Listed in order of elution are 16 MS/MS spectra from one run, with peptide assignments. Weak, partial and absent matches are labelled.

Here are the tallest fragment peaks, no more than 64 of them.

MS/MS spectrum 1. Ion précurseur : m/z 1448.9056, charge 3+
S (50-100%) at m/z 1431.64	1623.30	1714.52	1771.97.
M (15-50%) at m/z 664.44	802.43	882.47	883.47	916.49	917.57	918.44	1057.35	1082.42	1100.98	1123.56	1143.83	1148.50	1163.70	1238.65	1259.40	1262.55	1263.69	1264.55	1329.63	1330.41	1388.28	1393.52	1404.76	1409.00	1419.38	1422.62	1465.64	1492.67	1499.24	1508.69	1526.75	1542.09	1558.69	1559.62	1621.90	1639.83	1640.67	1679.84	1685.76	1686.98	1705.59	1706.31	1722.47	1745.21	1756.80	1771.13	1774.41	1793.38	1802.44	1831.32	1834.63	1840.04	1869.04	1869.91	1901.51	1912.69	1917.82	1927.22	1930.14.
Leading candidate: KQDNTNTNPSDNNNQDQSNDNDNDNSNN[Deamidated]QDTSDGDSNSGK selected as M+2
Posterior probability: 0.35
Next best: KQDNTNTNPSDNNNQDQSNDNDNDNSN[Deamidated]NQDTSDGDSNSGK selected as M+2 - 0.25; KQDNTNTNPSDNNNQDQSNDNDNDNSNNQ[Deamidated]DTSDGDSNSGK selected as M+2 - 0.05; KQDNTNTNPSDNNNQDQSNDNDNDNSNNQDTSDGDSNSGK selected as M+3 - 0.05
A deamidated peptide is hard to tell from a heavier isotope of the unmodified one.
Labelled peaks (best match): 664.44 y7; 802.43 b7; 916.49 b8; 917.57 b8 isotope; 1082.42 y11; 1329.63 y25²⁺ or b12; 1393.52 y26²⁺; 1422.62 y14-NH3; 1508.69 y15-H2O; 1526.75 y15; 1679.84 b30-H2O²⁺; 1685.76 b15; 1714.52 y32²⁺; 1771.13 y33²⁺; 1831.32 b33-H2O²⁺; 1869.04 b34²⁺

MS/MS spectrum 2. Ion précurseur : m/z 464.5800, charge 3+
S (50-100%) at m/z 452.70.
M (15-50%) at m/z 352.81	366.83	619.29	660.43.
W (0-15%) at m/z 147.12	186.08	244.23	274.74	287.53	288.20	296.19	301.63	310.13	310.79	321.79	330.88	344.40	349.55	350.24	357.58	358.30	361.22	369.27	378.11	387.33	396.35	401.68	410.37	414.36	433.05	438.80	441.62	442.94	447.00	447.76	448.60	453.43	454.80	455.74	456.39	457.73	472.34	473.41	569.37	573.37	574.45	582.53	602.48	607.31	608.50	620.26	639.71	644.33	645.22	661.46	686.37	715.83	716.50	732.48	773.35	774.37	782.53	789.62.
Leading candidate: NNRYAISTPVEK
Posterior probability: 0.99
Mods: none; Elemental formula: C60H98N18O20; Mass error: -1.7 ppm; Explained intensity: 36%
Labelled peaks: 330.88 y6²⁺; 366.83 b6²⁺; 387.33 y7²⁺; 410.37 b7²⁺; 472.34 y4; 473.41 y4 isotope; 573.37 y5; 574.45 y5 isotope; 582.53 y10²⁺; 619.29 b5; 620.26 b5 isotope; 660.43 y6; 661.46 y6 isotope; 732.48 b6; 773.35 y7; 774.37 y7 isotope

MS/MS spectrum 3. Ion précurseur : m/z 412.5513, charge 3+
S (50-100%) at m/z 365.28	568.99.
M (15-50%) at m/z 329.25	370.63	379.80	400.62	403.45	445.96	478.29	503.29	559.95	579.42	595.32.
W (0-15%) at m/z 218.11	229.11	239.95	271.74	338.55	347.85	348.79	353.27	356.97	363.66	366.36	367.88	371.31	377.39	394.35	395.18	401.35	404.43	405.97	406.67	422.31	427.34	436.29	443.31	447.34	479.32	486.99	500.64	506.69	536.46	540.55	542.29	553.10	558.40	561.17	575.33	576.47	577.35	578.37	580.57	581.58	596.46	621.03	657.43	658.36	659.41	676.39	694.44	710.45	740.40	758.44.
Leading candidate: VGRGGDDTLFAK
Posterior probability: 0.99
Mods: none; Elemental formula: C53H86N16O18; Mass error: +1.2 ppm; Explained intensity: 52%
Labelled peaks: 218.11 y2; 271.74 b6²⁺; 329.25 b7²⁺; 347.85 y6²⁺; 353.27 b4-NH3; 365.28 y3; 366.36 y3 isotope; 379.80 b8²⁺ or y11³⁺; 427.34 b5; 436.29 b9²⁺; 478.29 y4; 479.32 y4 isotope; 542.29 b6; 559.95 y11-H2O²⁺; 568.99 y11²⁺; 579.42 y5; 580.57 y5 isotope; 657.43 b7; 694.44 y6; 740.40 b8-H2O; 758.44 b8

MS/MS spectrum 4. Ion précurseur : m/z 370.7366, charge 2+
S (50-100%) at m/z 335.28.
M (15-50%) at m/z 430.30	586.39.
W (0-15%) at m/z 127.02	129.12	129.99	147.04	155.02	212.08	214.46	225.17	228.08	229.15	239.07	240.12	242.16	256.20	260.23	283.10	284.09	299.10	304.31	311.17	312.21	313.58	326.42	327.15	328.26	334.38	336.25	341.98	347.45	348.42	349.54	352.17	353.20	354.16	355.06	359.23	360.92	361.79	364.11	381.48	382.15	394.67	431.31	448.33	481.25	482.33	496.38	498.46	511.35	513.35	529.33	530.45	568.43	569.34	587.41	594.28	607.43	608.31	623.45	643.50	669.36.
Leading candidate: PNVVAIK
Posterior probability: 0.90
Next best: PNVAVIK - 0.05
The order of two neighbouring residues is in doubt.
Mods: none; Elemental formula: C34H61N9O9; Mass error: -0.8 ppm; Explained intensity: 28%
Labelled peaks (best match): 129.12 y1-H2O; 129.99 y1-NH3; 147.04 y1; 212.08 b2; 242.16 y2-H2O; 260.23 y2; 283.10 a3; 311.17 b3; 361.79 parent-H2O²⁺; 430.30 y4; 431.31 y4 isotope; 481.25 b5; 482.33 b5 isotope; 529.33 y5; 530.45 y5 isotope

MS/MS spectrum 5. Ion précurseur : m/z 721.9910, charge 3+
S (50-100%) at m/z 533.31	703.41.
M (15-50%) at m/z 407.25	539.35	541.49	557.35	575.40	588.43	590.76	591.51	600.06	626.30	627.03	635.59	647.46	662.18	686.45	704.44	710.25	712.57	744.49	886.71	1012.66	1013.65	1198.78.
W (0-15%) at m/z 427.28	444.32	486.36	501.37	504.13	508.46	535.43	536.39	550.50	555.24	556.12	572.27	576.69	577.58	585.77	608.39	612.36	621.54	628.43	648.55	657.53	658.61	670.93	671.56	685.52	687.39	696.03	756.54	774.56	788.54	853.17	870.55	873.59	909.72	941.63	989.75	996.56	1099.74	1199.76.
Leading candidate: ANC[Carbamidomethyl]IAC[Carbamidomethyl]HGENYEGVSGPSLK selected as M+1
Posterior probability: 0.90
Mods: carbamidomethylation on C3 and carbamidomethylation on C6; Elemental formula: C89H139N27O32S2; Explained intensity: 11%
Labelled peaks: 444.32 y4; 501.37 y5; 588.43 y6; 710.25 b12²⁺; 744.49 y8; 788.54 b14²⁺; 853.17 y16²⁺; 873.59 y9; 909.72 y17²⁺; 989.75 y18²⁺

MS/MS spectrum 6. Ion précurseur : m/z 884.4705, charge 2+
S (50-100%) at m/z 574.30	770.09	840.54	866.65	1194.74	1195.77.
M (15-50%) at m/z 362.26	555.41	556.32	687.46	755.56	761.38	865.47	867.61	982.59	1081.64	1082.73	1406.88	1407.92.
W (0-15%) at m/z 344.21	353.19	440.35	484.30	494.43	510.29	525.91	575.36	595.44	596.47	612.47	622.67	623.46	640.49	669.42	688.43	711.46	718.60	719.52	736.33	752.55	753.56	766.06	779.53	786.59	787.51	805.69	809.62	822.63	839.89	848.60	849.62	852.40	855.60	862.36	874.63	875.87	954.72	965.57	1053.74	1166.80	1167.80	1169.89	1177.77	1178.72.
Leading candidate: NDQQIRGAVVLPN[Deamidated]GTGK
Posterior probability: 0.90
Mods: deamidation on N13; Elemental formula: C74H126N24O26; Mass error: -0.6 ppm; Explained intensity: 59%
Labelled peaks: 344.21 y4-H2O; 362.26 y4; 574.30 y6; 575.36 y6 isotope; 669.42 y7-H2O; 687.46 y7; 688.43 y7 isotope; 755.56 b6; 770.09 y15²⁺; 786.59 y8; 855.60 a8; 865.47 b8-H2O; 875.87 parent-H2O²⁺; 965.57 b9-NH3; 982.59 b9; 1053.74 a10; 1081.64 b10; 1082.73 b10 isotope; 1177.77 b11-NH3; 1178.72 b11-NH3 isotope; 1194.74 b11; 1195.77 b11 isotope; 1406.88 b13; 1407.92 b13 isotope

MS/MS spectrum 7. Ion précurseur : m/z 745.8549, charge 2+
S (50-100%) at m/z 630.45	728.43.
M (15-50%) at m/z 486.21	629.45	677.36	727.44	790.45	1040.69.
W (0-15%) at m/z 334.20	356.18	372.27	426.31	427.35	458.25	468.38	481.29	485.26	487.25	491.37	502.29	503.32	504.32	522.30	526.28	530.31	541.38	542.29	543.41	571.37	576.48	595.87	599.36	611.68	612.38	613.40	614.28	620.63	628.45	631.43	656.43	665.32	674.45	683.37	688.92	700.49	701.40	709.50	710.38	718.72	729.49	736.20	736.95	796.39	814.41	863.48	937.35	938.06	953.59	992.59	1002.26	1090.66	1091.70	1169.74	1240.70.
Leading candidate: SYAESYLGE[Carbamidomethyl]TVSK
Posterior probability: 0.45
Next best: SYAESYLGETVSK[Carbamidomethyl] - 0.10
Same sequence; the site is what is uncertain.
Labelled peaks (best match): 620.63 y5; 677.36 y6; 683.37 b6-H2O; 701.40 b6; 736.95 parent-H2O²⁺; 790.45 y7; 796.39 b7-H2O; 814.41 b7; 953.59 y8; 1040.69 y9; 1169.74 y10; 1240.70 y11

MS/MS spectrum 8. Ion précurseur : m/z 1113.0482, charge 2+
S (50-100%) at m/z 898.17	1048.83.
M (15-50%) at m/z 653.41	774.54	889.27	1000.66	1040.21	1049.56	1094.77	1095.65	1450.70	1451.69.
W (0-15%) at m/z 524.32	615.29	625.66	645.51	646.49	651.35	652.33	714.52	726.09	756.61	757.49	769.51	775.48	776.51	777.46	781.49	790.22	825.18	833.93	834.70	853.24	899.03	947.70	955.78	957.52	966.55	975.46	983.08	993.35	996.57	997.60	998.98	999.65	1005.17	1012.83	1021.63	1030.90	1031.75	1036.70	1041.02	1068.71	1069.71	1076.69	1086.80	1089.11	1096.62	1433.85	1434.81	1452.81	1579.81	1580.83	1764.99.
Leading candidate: NISDSEAEVSRFDEAIARSK selected as M+1
Posterior probability: 0.75
Next best: N[Deamidated]ISDSEAEVSRFDEAIARSK - 0.10
A deamidated peptide is hard to tell from a heavier isotope of the unmodified one.
Labelled peaks (best match): 645.51 y6; 756.61 y7-H2O; 774.54 y7; 775.48 y7 isotope; 790.22 y14²⁺; 889.27 y16-H2O²⁺ or y8; 898.17 y16²⁺; 955.78 y17²⁺; 998.98 y18²⁺; 1036.70 y9; 1433.85 b13-NH3; 1434.81 b13-NH3 isotope; 1450.70 b13; 1451.69 b13 isotope; 1579.81 b14

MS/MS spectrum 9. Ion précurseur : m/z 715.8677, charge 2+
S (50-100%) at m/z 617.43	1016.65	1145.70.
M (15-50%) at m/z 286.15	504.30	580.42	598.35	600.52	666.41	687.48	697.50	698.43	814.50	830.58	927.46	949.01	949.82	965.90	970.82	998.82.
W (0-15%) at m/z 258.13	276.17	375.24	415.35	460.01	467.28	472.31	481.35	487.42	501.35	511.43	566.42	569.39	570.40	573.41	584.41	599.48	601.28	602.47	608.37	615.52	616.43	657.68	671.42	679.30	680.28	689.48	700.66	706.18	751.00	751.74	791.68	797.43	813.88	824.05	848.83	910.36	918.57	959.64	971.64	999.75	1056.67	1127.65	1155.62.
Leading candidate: VWEGENVIEVTR
Posterior probability: 0.99
Mods: none; Elemental formula: C63H99N17O21; Mass error: +0.5 ppm; Explained intensity: 49%
Labelled peaks: 258.13 a2 or y2-H2O; 276.17 y2; 286.15 b2; 375.24 y3; 415.35 b3; 472.31 b4; 487.42 y4-NH3; 504.30 y4; 617.43 y5; 666.41 y11²⁺; 697.50 b6-H2O; 797.43 b7-NH3; 814.50 b7; 830.58 y7; 910.36 b8-NH3; 927.46 b8; 959.64 y8; 1016.65 y9; 1056.67 b9; 1127.65 y10-H2O or a10; 1145.70 y10; 1155.62 b10

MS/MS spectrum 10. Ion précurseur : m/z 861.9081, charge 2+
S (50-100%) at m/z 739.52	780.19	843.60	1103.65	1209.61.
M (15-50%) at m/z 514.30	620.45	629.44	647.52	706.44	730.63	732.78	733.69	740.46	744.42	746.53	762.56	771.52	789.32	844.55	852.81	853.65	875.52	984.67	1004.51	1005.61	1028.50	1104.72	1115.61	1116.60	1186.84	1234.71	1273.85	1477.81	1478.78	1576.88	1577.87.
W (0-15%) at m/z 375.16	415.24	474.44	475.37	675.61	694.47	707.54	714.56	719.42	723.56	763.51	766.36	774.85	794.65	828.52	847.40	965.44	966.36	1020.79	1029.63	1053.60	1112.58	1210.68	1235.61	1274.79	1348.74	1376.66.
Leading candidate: RQENFAEEVMNQ[Deamidated]VK
Posterior probability: 0.98
Mods: deamidation on Q12; Elemental formula: C72H115N21O26S; Mass error: -1.5 ppm; Explained intensity: 38%
Labelled peaks: 620.45 y5; 647.52 a5; 675.61 b5; 719.42 y6; 739.52 b12²⁺; 746.53 b6; 875.52 b7; 1004.51 b8; 1005.61 b8 isotope; 1103.65 b9; 1104.72 b9 isotope; 1234.71 b10; 1235.61 b10 isotope; 1348.74 b11; 1477.81 b12; 1478.78 b12 isotope; 1576.88 b13; 1577.87 b13 isotope

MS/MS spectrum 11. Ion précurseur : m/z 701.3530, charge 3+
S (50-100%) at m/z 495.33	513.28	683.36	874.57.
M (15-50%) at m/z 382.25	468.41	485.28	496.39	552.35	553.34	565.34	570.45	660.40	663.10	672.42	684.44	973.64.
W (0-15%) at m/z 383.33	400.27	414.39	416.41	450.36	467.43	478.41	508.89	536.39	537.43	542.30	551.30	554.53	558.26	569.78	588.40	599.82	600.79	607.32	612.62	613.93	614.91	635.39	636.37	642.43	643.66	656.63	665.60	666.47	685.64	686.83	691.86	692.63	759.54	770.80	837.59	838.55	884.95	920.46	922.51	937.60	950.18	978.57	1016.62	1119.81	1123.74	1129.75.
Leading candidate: LLRDGGDC[Carbamidomethyl]ELVDVDEGIVK
Posterior probability: 0.99
Mods: carbamidomethylation on C8; Elemental formula: C88H148N24O33S; Mass error: +0.5 ppm; Explained intensity: 23%
Labelled peaks: 416.41 y4; 508.89 b9²⁺; 565.34 b10²⁺; 612.62 b6; 614.91 b11²⁺; 642.43 y6-H2O; 660.40 y6; 672.42 b12²⁺; 759.54 y7; 874.57 y8; 973.64 y9; 978.57 b18²⁺; 1016.62 b9; 1129.75 b10

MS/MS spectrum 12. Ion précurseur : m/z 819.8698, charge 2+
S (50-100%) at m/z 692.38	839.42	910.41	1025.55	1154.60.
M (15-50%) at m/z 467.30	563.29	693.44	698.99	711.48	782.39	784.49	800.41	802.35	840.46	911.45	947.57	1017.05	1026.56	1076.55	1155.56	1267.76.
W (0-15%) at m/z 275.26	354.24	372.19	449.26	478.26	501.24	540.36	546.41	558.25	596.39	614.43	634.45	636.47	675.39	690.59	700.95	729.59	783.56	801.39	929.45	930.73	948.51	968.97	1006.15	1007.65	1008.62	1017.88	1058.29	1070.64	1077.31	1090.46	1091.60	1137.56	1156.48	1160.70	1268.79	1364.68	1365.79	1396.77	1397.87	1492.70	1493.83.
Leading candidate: EIELEDPFEN[Deamidated]M[Oxidation]GAK
Posterior probability: 0.85
Mods: deamidation on N10 and oxidation on M11; Elemental formula: C70H107N15O28S; Mass error: +7.3 ppm; Explained intensity: 47%
Labelled peaks: 275.26 y3; 354.24 b3-H2O; 372.19 b3; 467.30 b4-H2O; 596.39 b5-H2O; 614.43 b5; 634.45 y11²⁺; 698.99 y12²⁺; 711.48 b6-H2O; 729.59 b6; 910.41 y8; 911.45 y8 isotope; 1025.55 y9; 1026.56 y9 isotope; 1137.56 y10-NH3; 1154.60 y10; 1155.56 y10 isotope; 1267.76 y11; 1268.79 y11 isotope; 1364.68 b11; 1365.79 b11 isotope; 1396.77 y12; 1397.87 y12 isotope; 1492.70 b13; 1493.83 b13 isotope

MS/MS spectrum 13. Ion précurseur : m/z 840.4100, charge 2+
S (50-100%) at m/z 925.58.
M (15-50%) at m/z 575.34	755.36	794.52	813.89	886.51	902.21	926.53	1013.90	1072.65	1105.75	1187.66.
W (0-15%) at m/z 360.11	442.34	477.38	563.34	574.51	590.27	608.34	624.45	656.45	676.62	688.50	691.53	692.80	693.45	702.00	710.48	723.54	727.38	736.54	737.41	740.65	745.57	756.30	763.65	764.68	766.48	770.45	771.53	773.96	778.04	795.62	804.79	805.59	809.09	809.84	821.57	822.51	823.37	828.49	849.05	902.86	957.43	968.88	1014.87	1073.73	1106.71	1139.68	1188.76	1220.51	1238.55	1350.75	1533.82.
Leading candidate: LSEYDFPGDDVPVVK
Posterior probability: 0.99
Mods: none; Elemental formula: C77H114N16O26; Mass error: -2.1 ppm; Explained intensity: 44%
Labelled peaks: 442.34 y4; 590.27 b5-H2O; 608.34 b5; 656.45 y6; 727.38 a6; 737.41 b6-H2O; 755.36 b6; 756.30 b6 isotope; 828.49 y8; 925.58 y9; 926.53 y9 isotope; 1072.65 y10; 1073.73 y10 isotope; 1187.66 y11; 1188.76 y11 isotope; 1220.51 b11-H2O; 1238.55 b11; 1350.75 y12; 1533.82 b14

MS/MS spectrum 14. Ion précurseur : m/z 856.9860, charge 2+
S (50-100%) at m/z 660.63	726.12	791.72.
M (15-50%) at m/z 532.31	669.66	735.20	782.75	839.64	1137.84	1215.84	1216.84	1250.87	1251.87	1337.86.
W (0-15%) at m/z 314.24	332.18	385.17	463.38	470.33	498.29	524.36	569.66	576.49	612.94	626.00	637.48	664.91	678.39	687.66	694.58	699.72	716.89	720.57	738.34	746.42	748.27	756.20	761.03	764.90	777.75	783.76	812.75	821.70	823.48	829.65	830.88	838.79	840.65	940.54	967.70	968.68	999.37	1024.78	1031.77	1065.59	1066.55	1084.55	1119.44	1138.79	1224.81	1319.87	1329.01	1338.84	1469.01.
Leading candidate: ALAELPSREGLLSMLL
Posterior probability: 0.99
Mods: none; Elemental formula: C76H133N19O23S; Mass error: +1.9 ppm; Explained intensity: 70%
Labelled peaks: 463.38 y4; 498.29 b5; 576.49 y5; 660.63 b13-H2O²⁺; 669.66 b13²⁺; 720.57 y13-H2O²⁺; 726.12 b14-H2O²⁺; 735.20 b14²⁺; 782.75 b15-H2O²⁺; 791.72 b15²⁺; 821.70 y15²⁺ or b8-NH3; 838.79 b8; 967.70 b9; 968.68 b9 isotope; 1024.78 b10; 1031.77 y9; 1137.84 b11; 1138.79 b11 isotope; 1215.84 y11; 1216.84 y11 isotope; 1250.87 b12; 1251.87 b12 isotope; 1319.87 b13-H2O; 1329.01 y12; 1337.86 b13; 1338.84 b13 isotope; 1469.01 b14

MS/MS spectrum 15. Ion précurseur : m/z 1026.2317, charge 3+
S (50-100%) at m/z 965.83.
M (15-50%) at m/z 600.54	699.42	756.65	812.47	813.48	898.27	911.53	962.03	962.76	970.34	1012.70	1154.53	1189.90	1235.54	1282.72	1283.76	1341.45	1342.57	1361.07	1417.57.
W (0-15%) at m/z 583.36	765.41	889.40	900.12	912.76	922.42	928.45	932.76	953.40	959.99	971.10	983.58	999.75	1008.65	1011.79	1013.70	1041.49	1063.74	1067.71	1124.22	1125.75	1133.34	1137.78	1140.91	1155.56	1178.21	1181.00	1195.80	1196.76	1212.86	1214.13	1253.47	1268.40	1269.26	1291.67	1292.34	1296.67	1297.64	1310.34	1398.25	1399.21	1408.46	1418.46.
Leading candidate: SQQDLIDQLLKPEVQESLTVLVDQLPK
Posterior probability: 0.99
Mods: none; Elemental formula: C136H230N34O46; Mass error: +0.9 ppm; Explained intensity: 52%
Labelled peaks: 583.36 y5-NH3; 699.42 y6; 812.47 y7; 813.48 y7 isotope; 898.27 y16²⁺; 911.53 y8; 928.45 b8; 962.03 y17²⁺; 1012.70 y9; 1013.70 y9 isotope; 1041.49 b9; 1124.22 b20-H2O²⁺; 1125.75 y10; 1133.34 b20²⁺; 1154.53 b10; 1155.56 b10 isotope; 1189.90 b21²⁺; 1195.80 y11-NH3; 1196.76 y21²⁺; 1212.86 y11; 1253.47 y22²⁺; 1282.72 b11; 1283.76 b11 isotope; 1296.67 b23²⁺; 1341.45 y12; 1342.57 y12 isotope; 1361.07 b24²⁺; 1408.46 b25-H2O²⁺; 1417.57 b25²⁺

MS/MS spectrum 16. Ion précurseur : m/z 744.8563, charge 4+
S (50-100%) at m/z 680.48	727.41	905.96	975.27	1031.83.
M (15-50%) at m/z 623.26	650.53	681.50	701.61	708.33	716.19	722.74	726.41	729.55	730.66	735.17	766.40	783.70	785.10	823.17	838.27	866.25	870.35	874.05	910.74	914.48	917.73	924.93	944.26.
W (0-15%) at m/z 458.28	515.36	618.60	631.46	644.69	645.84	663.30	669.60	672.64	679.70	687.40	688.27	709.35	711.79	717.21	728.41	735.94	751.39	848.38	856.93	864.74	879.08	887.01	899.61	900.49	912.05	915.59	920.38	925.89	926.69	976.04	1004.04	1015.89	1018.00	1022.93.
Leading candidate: RPEDTDMVIFR[Deamidated]ENTEDIYAGIEYAK
Posterior probability: 0.70
Next best: RPEDTDMVIFREN[Deamidated]TEDIYAGIEYAK - 0.15; RPEDTDMVIFRENTEDIYAGIEYAK selected as M+1 - 0.05
Labelled peaks (best match): 623.26 y5; 680.48 y6; 751.39 y7; 766.40 b19³⁺; 887.01 y15²⁺; 914.48 y8; 915.59 y8 isotope; 975.27 b16²⁺; 1031.83 b17²⁺

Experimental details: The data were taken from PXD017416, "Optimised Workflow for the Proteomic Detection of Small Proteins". The sample comes from Bacillus subtilis subsp. subtilis str. 168. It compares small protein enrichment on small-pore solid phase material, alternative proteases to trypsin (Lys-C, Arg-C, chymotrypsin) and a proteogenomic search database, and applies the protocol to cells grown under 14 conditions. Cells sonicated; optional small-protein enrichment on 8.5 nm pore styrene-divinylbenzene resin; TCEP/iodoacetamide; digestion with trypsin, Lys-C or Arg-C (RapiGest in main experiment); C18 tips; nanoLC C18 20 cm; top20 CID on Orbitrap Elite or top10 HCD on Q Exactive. Recorded for this sample: strain: 168 trp+; material: cells (intracellular proteins); extract: Lys-C digest; method: LTQ Orbitrap Elite, CID. Proteins were proteolysed with trypsin. Fragmentation was done with CID. Fragment tolerance: 0.5 m/z.